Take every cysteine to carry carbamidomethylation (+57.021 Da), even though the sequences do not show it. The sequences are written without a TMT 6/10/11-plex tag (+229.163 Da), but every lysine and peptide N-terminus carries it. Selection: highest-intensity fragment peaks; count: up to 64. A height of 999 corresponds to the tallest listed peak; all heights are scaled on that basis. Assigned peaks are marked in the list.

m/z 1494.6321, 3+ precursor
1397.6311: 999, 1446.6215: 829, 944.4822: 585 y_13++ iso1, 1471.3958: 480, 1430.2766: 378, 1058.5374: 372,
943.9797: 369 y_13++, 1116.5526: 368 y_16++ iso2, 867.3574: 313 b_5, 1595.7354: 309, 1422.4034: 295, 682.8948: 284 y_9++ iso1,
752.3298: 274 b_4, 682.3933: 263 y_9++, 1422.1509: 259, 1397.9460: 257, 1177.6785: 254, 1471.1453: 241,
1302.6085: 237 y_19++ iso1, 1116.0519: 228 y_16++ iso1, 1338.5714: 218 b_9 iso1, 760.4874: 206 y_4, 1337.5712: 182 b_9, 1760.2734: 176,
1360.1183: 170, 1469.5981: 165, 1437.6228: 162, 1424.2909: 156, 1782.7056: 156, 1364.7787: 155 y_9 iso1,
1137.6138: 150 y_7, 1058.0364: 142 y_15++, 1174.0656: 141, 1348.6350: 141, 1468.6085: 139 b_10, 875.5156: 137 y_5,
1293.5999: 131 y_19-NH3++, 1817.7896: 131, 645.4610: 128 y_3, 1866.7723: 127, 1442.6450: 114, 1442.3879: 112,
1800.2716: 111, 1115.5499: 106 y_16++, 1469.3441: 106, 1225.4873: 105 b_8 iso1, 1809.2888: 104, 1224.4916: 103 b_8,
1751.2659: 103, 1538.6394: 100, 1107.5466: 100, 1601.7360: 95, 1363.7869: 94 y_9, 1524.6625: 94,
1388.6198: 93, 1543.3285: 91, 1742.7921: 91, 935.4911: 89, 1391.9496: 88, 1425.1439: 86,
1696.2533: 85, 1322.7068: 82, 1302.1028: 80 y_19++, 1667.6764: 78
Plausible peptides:
#1 DYEDDENNIMS(+79.97)EDEEDDLDMNYDLIFDDDRLK (90%)
Molecular formula: C179[13C]8H280N41[15N]2O78PS2 | Calculated mass: 4480.8653 Da | Precursor error: +2.0 ppm | Matched intensity: 38% | Bonds covered: 14 of 31 | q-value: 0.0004 | From protein: Eukaryotic translation initiation factor 2-alpha kinase PK4 (PK4, C6KTB8) | Residues: 1697-1728 | Order taken from the database: D1-D4, E6-N8, S11-D13, E14-D16, L18-D19, M20-D23, F26-D27, R30-K32

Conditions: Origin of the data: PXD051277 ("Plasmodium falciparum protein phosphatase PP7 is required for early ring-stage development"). In terms of species, the sample is from Plasmodium falciparum 3D7. Saponin-lysed schizont pellets, urea lysis, LysC/trypsin digestion, TMT10plex labelling and pooling, SMOAC (TiO2 then Fe-NTA) phosphopeptide enrichment, basic reversed-phase fractionation; Orbitrap Eclipse with HCD MS2 or SPS-MS3 acquisition. Sample details: strain: 3D7 DiCre PP7-HA:loxP; material: schizonts (saponin-lysed parasite pellet); medium: RPMI 1640 with Albumax II in human erythrocytes; extract: SMOAC phosphopeptide enrichment, basic reversed-phase fractionation; tmt channels: vehicle (DMSO) vs rapamycin-induced PP7 disruption, 5 each; fraction: fraction 4. Cleaved with trypsin. How were the spectra acquired? On Orbitrap Eclipse, using CID.